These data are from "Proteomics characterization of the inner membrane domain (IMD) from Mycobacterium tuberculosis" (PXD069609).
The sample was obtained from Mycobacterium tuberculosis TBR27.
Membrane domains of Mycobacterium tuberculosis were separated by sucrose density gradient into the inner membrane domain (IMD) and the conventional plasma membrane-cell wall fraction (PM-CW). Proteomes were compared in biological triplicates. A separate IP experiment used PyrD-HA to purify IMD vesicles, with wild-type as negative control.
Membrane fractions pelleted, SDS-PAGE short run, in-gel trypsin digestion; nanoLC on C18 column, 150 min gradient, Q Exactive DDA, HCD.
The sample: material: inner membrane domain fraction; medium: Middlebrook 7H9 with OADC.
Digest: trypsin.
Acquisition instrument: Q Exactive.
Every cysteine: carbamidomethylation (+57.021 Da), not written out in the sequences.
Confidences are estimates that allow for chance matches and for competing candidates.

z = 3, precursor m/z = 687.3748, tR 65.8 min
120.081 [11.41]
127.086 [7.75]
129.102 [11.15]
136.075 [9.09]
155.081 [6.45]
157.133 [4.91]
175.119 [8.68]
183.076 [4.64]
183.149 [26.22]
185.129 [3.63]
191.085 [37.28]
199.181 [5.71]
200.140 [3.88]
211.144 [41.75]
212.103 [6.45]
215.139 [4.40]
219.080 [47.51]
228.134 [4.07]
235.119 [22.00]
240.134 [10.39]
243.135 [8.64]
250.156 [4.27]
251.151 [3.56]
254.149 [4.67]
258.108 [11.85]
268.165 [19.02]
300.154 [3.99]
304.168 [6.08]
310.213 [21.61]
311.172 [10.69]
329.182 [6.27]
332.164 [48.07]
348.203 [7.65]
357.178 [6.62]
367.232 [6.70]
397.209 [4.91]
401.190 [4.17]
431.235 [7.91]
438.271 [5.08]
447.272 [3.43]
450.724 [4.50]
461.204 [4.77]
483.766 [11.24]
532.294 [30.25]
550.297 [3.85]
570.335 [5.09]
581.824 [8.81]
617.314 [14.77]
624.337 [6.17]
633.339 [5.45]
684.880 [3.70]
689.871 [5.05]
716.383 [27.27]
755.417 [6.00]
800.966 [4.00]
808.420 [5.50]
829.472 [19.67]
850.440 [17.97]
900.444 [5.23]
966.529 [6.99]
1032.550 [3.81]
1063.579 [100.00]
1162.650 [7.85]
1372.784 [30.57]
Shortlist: {"M[Oxidation]AIEAGVPIVPHIVWGAQR": "almost certain"}
Modified residues: oxidation on M1; Precursor error: -0.5 ppm; Order not shown by the fragments: M1-A2, A5-V7, P8-I9, G16-Q18
What each peak is: 155.081 b2-CH4SO, 157.133 AI-CO internal, 175.119 y1, 183.149 PI-CO internal, 185.129 AI internal, 191.085 a2, 211.144 PI internal, 215.139 IE-CO internal, 219.080 b2, 228.134 AGV internal, 235.119 PH internal, 243.135 IE internal, 251.151 HI internal, 254.149 GVP internal, 258.108 EAG internal, 268.165 b3-CH4SO, 304.168 a3, 310.213 VPI internal, 332.164 b3, 348.203 PHI internal, 357.178 EAGV internal, 367.232 GVPI internal, 397.209 b4-CH4SO, 431.235 y4, 447.272 IVPH internal, 461.204 b4, 483.766 y8++, 532.294 y9++, 581.824 y10++, 617.314 y5, 624.337 b7-CH4SO, 716.383 y6, 829.472 y7, 966.529 y8, 1063.579 y9, 1162.650 y10, 1372.784 y12